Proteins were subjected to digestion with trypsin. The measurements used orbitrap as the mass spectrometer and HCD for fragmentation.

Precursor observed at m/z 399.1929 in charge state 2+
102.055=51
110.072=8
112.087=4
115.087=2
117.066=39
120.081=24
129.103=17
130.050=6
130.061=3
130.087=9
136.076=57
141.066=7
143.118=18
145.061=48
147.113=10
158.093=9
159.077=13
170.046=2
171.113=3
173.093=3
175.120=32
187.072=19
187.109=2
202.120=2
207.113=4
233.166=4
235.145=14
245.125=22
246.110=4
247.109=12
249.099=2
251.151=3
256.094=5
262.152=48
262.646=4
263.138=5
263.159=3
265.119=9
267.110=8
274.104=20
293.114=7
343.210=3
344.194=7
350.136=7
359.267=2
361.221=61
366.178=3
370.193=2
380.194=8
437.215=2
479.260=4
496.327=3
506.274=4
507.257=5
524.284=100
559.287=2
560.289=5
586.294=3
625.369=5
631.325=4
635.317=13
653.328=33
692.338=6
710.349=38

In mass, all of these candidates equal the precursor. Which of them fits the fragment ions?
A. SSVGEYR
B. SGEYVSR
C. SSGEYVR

Which one? B, SGEYVSR. Matched fragment ions of the b and y series: 2 for A, 9 for B and 2 for C.

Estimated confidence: 99%
Assigned peaks:
m/z 175.120: y1
m/z 262.152: y2
m/z 361.221: y3
m/z 524.284: y4
m/z 262.646: y4^2
m/z 653.328: y5
m/z 710.349: y6
m/z 145.061: b2
m/z 274.104: b3
m/z 158.093: y1-NH3
m/z 245.125: y2-NH3
m/z 343.210: y3-H2O
m/z 344.194: y3-NH3
m/z 506.274: y4-H2O
m/z 507.257: y4-NH3
m/z 635.317: y5-H2O
m/z 692.338: y6-H2O
m/z 256.094: b3-H2O
m/z 117.066: a2
m/z 246.110: a3
m/z 159.077: internal GE-CO
m/z 187.072: internal GE
m/z 187.109: internal VS
m/z 235.145: internal YV-CO
m/z 263.138: internal YV
m/z 265.119: internal EY-CO
m/z 293.114: internal EY
m/z 350.136: internal GEY
m/z 102.055: imm(E)
m/z 112.087: imm(R-NH3)
m/z 136.076: imm(Y)